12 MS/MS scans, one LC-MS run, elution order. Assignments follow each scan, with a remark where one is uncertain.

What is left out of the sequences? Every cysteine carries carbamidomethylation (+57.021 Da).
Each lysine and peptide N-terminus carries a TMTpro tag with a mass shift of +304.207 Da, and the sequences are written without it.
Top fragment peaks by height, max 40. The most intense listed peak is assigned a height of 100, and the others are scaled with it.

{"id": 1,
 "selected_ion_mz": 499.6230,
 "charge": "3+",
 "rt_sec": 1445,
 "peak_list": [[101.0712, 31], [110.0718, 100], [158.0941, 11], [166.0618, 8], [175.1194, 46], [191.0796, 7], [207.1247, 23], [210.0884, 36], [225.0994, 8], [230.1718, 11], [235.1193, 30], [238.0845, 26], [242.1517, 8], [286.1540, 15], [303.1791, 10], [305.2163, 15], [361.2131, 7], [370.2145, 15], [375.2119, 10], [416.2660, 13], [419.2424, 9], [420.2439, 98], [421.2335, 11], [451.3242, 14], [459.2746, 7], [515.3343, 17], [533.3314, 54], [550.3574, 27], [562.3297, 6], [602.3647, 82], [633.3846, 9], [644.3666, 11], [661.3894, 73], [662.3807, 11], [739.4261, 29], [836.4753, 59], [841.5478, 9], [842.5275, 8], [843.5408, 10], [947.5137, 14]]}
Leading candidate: DLQPHSVIQR - 0.99
Modifications: only the fixed ones
Assignments: 175.1194 [y1]; 303.1791 [y2]; 416.2660 [y3]; 515.3343 [y4]; 602.3647 [y5]; 739.4261 [y6]; 370.2145 [y6^2]; 836.4753 [y7]; 420.2439 [b1]; 533.3314 [b2]; 661.3894 [b3]; 158.0941 [y1-17]; 286.1540 [y2-17]; 361.2131 [y6-18^2]; 947.5137 [y8-17]; 644.3666 [b3-17]; 633.3846 [a3]; 207.1247 [internal PH-28]; 225.0994 [internal HS]; 235.1193 [internal PH]; 242.1517 [internal LQ]; 101.0712 [imm(Q)]; 110.0718 [imm(H)]; 305.2163 [intact tag]

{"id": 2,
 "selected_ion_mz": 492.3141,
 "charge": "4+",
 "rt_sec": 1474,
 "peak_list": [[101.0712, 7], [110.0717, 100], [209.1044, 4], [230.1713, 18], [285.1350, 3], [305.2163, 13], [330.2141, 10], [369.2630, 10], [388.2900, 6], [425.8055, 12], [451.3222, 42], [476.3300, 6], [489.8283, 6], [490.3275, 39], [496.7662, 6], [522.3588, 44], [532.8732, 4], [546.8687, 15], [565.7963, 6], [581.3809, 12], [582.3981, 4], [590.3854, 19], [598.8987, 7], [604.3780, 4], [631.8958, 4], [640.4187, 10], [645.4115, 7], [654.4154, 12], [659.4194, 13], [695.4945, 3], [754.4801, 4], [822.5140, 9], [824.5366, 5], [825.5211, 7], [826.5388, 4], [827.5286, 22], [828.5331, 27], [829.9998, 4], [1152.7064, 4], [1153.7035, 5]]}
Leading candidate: KIEISQHAK - 0.99
Modifications: only the fixed ones
Assignments: 451.3222 [y1]; 522.3588 [y2]; 659.4194 [y3]; 330.2141 [y3^2]; 369.2630 [b1^2]; 425.8055 [b2^2]; 490.3275 [b3^2]; 546.8687 [b4^2]; 590.3854 [b5^2]; 654.4154 [b6^2]; 581.3809 [b5-18^2]; 645.4115 [b6-18^2]; 209.1044 [internal HA]; 101.0712 [imm(Q)]; 110.0717 [imm(H)]; 305.2163 [intact tag]

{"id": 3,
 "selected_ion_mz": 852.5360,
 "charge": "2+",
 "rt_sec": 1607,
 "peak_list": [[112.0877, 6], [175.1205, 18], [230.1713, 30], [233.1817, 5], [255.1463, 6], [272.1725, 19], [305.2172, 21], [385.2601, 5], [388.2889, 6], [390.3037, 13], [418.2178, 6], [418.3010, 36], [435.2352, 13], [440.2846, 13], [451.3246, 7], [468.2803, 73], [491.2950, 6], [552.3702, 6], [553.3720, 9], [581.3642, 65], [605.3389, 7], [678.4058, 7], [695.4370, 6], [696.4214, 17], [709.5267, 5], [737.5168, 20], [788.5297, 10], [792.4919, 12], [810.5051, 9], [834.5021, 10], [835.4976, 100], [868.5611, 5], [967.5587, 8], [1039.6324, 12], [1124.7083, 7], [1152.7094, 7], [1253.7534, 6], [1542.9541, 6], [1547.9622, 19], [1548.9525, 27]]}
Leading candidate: KMGNITK - 0.90
Modifications: only the fixed ones
Assignments: 451.3246 [y1]; 552.3702 [y2]; 967.5587 [y6]; 737.5168 [b1]; 868.5611 [b2]; 1039.6324 [b4]; 1152.7094 [b5]; 1253.7534 [b6]; 709.5267 [a1]; 1124.7083 [a5]; 305.2172 [intact tag]

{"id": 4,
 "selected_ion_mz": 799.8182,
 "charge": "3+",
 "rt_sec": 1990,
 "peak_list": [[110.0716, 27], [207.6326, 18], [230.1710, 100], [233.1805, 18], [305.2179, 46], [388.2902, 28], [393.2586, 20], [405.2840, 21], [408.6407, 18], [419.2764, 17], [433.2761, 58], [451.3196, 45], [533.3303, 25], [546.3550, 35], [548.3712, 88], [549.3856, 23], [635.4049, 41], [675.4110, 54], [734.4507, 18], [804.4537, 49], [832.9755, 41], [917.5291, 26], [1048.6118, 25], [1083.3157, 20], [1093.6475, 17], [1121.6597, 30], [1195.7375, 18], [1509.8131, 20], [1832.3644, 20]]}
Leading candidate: QIEELKGQEVSPK - 0.90
Modifications: only the fixed ones
Assignments: 451.3196 [y1]; 548.3712 [y2]; 635.4049 [y3]; 1048.6118 [y7]; 433.2761 [b1]; 546.3550 [b2]; 675.4110 [b3]; 804.4537 [b4]; 917.5291 [b5]; 405.2840 [a1]; 305.2179 [intact tag]

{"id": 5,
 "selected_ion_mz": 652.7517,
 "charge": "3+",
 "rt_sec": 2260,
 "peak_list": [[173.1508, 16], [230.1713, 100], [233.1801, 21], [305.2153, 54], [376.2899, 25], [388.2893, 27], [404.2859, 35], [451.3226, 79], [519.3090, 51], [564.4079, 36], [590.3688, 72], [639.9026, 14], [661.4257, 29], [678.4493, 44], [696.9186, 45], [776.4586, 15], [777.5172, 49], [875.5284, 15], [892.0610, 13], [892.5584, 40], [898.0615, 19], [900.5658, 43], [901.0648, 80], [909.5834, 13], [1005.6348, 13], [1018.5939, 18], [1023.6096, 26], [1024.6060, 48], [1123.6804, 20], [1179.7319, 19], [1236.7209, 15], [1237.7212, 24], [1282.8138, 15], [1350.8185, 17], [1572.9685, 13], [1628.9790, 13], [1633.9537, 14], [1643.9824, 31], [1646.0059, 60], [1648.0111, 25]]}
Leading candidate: VDKLDVNIK - 0.99
Modifications: only the fixed ones
Assignments: 451.3226 [y1]; 564.4079 [y2]; 678.4493 [y3]; 777.5172 [y4]; 892.5584 [y5]; 1005.6348 [y6]; 404.2859 [b1]; 519.3090 [b2]; 1179.7319 [b5]; 590.3688 [b5^2]; 639.9026 [b6^2]; 696.9186 [b7^2]; 661.4257 [y3-17]; 875.5284 [y5-17]; 376.2899 [a1]; 305.2153 [intact tag]

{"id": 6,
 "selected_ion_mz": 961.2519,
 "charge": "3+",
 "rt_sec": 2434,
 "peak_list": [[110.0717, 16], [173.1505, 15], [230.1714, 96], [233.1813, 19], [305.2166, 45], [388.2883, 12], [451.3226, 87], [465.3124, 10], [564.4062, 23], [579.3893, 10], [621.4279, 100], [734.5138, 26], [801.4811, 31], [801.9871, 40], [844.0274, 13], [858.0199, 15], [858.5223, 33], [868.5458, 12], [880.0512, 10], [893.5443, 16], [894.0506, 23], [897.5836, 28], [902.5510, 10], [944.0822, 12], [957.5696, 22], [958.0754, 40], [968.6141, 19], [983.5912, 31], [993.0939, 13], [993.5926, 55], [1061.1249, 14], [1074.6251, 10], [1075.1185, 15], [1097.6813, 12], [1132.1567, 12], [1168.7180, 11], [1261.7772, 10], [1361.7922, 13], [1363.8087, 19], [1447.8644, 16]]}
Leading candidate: MKDKGEIAQAYIGLK - 0.99
Modifications: only the fixed ones
Assignments: 451.3226 [y1]; 564.4062 [y2]; 621.4279 [y3]; 734.5138 [y4]; 897.5836 [y5]; 968.6141 [y6]; 983.5912 [b3]; 801.4811 [b6^2]; 858.0199 [b7^2]; 893.5443 [b8^2]; 957.5696 [b9^2]; 993.0939 [b10^2]; 1074.6251 [b11^2]; 305.2166 [intact tag]; 801.9871 [b6^2 M+1]; 894.0506 [b8^2 M+1]; 958.0754 [b9^2 M+1]; 1075.1185 [b11^2 M+1]

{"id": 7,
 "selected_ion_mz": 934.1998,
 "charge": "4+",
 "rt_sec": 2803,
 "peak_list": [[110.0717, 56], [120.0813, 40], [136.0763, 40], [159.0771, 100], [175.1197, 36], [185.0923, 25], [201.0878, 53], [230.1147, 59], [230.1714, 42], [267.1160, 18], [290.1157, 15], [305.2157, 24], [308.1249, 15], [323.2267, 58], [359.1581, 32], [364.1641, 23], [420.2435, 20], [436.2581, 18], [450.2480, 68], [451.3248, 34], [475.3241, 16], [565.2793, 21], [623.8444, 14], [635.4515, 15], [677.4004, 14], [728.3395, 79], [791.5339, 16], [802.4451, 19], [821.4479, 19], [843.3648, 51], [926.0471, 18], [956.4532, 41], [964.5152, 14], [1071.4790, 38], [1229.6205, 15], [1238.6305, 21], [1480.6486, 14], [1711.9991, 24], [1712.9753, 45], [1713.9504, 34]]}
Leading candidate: SAAEMYGSVPEHPSPSPLLSSSFDLDYDFQR - 0.60
Assignments: 175.1197 [y1]; 450.2480 [y3]; 565.2793 [y4]; 728.3395 [y5]; 843.3648 [y6]; 956.4532 [y7]; 1071.4790 [y8]; 290.1157 [internal YGS-18]; 308.1249 [internal YGS]; 364.1641 [internal PEH]; 110.0717 [imm(H)]; 120.0813 [imm(F)]; 136.0763 [imm(Y)]; 305.2157 [intact tag]

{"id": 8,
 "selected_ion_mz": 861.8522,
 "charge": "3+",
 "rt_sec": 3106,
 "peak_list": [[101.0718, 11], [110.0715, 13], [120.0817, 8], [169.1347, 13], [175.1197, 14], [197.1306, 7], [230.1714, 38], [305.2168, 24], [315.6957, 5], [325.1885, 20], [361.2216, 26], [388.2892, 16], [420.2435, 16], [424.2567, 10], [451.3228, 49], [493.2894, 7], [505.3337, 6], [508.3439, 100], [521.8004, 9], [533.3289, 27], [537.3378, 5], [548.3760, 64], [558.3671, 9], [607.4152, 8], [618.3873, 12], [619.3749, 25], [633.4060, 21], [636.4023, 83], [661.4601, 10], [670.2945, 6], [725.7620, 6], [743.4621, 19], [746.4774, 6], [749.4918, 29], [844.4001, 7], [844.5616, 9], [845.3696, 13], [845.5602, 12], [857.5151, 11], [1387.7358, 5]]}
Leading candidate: DIPLNQGCLAPVQVIIPK - 0.90
Modifications: only the fixed ones
Assignments: 451.3228 [y1]; 548.3760 [y2]; 661.4601 [y3]; 420.2435 [b1]; 533.3289 [b2]; 743.4621 [b4]; 857.5151 [b5]; 505.3337 [a2]; 325.1885 [internal PLN]; 424.2567 [internal PVQV]; 101.0718 [imm(Q)]; 305.2168 [intact tag]

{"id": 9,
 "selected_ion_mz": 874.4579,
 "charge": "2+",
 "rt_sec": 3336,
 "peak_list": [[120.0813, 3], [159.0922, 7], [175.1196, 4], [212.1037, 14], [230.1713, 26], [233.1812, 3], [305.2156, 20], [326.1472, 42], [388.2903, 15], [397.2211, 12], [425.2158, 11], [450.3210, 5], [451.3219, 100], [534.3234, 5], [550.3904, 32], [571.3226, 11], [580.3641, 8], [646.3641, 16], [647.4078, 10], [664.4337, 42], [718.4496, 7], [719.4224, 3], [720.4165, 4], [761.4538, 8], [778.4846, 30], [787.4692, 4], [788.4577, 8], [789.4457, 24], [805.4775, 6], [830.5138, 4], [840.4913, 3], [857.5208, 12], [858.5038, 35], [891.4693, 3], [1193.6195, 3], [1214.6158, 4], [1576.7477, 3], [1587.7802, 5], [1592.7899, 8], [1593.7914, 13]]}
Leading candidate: TENELLQMFYR - 0.60
Assignments: 175.1196 [y1]; 891.4693 [b5]; 120.0813 [imm(F)]; 305.2156 [intact tag]

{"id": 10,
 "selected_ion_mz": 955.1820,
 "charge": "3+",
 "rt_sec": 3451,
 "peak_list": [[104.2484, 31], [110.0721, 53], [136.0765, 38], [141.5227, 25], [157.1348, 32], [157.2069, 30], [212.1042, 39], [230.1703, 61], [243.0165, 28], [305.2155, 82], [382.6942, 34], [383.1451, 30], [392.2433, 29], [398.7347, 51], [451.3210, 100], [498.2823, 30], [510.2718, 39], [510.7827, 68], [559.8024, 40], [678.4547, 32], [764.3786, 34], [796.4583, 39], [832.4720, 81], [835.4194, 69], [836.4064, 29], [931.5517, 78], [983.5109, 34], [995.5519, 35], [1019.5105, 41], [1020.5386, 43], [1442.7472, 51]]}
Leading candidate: DTQDALAVVIEVANHANDTMK - 0.60
Assignments: 451.3210 [y1]; 983.5109 [y6]; 764.3786 [b4]; 835.4194 [b5]; 1442.7472 [b11-17]; 392.2433 [a1]; 110.0721 [imm(H)]; 305.2155 [intact tag]

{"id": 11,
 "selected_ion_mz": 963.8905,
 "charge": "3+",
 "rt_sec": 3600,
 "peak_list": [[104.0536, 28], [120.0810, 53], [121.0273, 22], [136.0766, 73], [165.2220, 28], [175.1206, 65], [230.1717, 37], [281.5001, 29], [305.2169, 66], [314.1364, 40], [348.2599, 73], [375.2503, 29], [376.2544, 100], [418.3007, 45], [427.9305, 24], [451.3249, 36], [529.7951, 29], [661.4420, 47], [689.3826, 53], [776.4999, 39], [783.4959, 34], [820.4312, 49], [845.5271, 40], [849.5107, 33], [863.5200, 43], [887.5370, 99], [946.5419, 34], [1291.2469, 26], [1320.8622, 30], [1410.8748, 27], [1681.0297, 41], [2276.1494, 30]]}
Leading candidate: APDTMYLLDFVKPEFLLLR - 0.90
Modifications: only the fixed ones
Assignments: 175.1206 [y1]; 661.4420 [y5]; 887.5370 [y7]; 783.4959 [y10^2]; 1681.0297 [y11]; 376.2544 [b1]; 689.3826 [b4]; 820.4312 [b5]; 348.2599 [a1]; 314.1364 [internal PDT]; 776.4999 [internal FVKP]; 104.0536 [imm(M)]; 120.0810 [imm(F)]; 136.0766 [imm(Y)]; 305.2169 [intact tag]

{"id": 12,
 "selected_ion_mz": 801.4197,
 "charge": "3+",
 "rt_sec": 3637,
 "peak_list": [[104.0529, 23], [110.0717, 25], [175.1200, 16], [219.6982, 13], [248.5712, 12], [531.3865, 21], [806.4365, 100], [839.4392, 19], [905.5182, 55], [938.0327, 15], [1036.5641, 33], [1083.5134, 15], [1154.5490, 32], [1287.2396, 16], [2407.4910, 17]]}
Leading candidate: LLCDVMIVAEDVEVEAHR - 0.90
Modifications: only the fixed ones
Assignments: 175.1200 [y1]; 839.4392 [y7]; 1083.5134 [y9]; 1154.5490 [y10]; 531.3865 [b2]; 806.4365 [b4]; 905.5182 [b5]; 1036.5641 [b6]; 104.0529 [imm(M)]; 110.0717 [imm(H)]

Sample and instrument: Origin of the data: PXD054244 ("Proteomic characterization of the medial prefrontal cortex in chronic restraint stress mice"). The specimen is from Mus musculus. Chronic restraint stress was used to model depression in mice, and proteins of the medial prefrontal cortex were compared between stressed and control mice by TMT-labelled quantitative proteomics. Differential proteins were analysed for functional enrichment, pointing to synaptic function, autophagy and Wnt2b/beta-catenin signalling. The sample: material: medial prefrontal cortex. Protein digestion was performed with trypsin. These spectra were measured on Orbitrap Fusion Lumos.